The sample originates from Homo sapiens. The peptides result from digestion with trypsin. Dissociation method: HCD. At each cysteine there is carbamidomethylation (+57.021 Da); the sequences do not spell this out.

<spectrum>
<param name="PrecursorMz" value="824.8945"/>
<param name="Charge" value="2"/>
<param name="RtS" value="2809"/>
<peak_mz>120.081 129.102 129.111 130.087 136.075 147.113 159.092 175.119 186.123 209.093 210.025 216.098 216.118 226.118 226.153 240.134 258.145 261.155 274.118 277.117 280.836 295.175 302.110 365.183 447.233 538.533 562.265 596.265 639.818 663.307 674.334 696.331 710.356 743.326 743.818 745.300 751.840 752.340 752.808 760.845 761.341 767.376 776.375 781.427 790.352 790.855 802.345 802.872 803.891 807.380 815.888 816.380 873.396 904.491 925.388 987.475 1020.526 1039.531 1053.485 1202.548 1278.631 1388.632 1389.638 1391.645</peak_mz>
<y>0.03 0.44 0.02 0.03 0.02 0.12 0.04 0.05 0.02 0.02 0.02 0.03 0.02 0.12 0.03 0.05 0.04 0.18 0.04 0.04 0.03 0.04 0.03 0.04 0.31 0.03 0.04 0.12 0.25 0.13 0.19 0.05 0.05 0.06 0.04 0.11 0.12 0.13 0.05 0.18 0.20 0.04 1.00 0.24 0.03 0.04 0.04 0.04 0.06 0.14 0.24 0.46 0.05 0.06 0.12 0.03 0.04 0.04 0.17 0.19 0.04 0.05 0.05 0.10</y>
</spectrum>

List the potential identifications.
KENEEDKLTDWNK
Conf.: 99%

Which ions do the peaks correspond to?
{"129.10": "y1-H2O", "130.09": "y1-NH3", "147.11": "y1", "159.09": "immonium W", "240.13": "b2-H2O", "258.15": "b2", "261.16": "y2", "447.23": "y3", "562.27": "y4", "663.31": "y5", "696.33": "y11++", "743.33": "b12-NH3++", "745.30": "b6", "751.84": "b12++", "752.34": "y12-NH3++", "760.85": "y12++", "761.34": "y12++ M+1", "815.89": "p-H2O++", "816.38": "p-NH3++", "873.40": "b7", "904.49": "y7", "1202.55": "b10", "1388.63": "b11", "1389.64": "b11 M+1", "1391.65": "y11"}

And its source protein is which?
RNA-binding protein 6 (RBM6, P78332), residues 942 to 954.

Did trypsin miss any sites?
2 missed: after K1 and K7.

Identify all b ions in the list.
b2, b6, b7, b10, b11 and b12.